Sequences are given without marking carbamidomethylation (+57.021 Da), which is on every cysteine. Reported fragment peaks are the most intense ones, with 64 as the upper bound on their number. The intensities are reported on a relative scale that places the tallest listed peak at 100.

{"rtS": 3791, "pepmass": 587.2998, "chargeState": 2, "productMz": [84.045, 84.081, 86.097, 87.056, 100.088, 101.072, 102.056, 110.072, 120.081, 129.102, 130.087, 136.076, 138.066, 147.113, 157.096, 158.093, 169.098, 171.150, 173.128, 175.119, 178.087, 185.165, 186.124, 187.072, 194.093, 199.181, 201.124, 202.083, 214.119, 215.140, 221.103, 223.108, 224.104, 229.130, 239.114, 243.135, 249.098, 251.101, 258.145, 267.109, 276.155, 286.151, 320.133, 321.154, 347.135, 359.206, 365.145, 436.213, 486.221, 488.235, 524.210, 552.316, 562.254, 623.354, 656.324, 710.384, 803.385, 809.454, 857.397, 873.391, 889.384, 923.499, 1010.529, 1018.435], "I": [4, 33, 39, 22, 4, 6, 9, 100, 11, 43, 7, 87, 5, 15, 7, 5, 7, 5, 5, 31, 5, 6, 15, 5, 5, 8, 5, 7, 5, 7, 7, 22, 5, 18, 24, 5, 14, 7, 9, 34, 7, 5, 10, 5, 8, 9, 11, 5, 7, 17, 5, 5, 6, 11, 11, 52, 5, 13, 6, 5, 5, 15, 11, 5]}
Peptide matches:
#1 YSNVSATLYR (confident, 99%)
Chemical formula: C52H80N14O17
Monoisotopic mass: 1172.5826 Da
Intensity explained: 40%
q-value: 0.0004
Protein's organism: Caenorhabditis elegans
Order not shown by the fragments: T7-Y9
Identified fragments:
imm(L/I) 86.097
imm(N) 87.056
imm(Y) 136.076
y1-NH3 158.093
y1 175.119
a2 223.108
b2 251.101
internal VSA 258.145
y2-NH3 321.154
b3-H2O 347.135
b3 365.145
y4 552.316
y5 623.354
y6 710.384
y7 809.454
y8 923.499
y9 1010.529

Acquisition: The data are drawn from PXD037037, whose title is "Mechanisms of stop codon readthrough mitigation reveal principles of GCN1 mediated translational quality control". The study covers Caenorhabditis elegans and Homo sapiens. Digested with trypsin. The peptide ions were fragmented by HCD; the mass spectrometer was Q Exactive HF.